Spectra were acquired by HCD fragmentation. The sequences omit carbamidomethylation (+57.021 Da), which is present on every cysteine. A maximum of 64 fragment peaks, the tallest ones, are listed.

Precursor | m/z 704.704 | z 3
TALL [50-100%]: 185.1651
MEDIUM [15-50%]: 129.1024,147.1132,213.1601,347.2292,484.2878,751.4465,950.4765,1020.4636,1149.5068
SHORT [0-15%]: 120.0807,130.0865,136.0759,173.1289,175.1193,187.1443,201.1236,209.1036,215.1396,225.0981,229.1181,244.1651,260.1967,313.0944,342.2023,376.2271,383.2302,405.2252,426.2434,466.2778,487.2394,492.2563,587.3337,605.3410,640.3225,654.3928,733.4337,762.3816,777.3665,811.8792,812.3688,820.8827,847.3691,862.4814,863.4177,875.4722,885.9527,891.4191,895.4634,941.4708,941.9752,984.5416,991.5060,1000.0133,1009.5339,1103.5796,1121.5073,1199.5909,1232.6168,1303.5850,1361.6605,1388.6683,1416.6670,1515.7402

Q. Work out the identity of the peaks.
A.
147.1132,y1
260.1967,y2
347.2292,y3
484.2878,y4
654.3928,y6
751.4465,y7
376.2271,y7^2
1009.5339,y9
885.9527,y15^2
950.4765,y16^2
1000.0133,y17^2
213.1601,b2
342.2023,b3
1103.5796,b9
1232.6168,b10
1361.6605,b11
1515.7402,b13
129.1024,y1-18
130.0865,y1-17
466.2778,y4-18
733.4337,y7-18
862.4814,y8-18
941.4708,y16-18^2
185.1651,a2
173.1289,internal SL-28
201.1236,internal SL
225.0981,internal HS
229.1181,internal VE
405.2252,internal FTR
492.2563,internal PGIHS
605.3410,internal PGIHSL
120.0807,imm(F)
941.9752,y16-18^2 M+1

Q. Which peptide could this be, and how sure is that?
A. {"LVEFTREVEEEPGIHSLK": 0.99}

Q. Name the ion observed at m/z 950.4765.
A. Peak m/z 950.4765 -> y16^2: the last 16 residues (EFTREVEEEPGIHSLK), charge 2+.

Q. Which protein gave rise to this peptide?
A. Hypoxia up-regulated protein 1 (HYOU1, Q9Y4L1), residues 446 to 463.

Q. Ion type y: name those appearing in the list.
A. y1, y2, y3, y4, y6, y7, y9, y15, y16 and y17.

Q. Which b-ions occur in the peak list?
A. b2, b3, b9, b10, b11 and b13.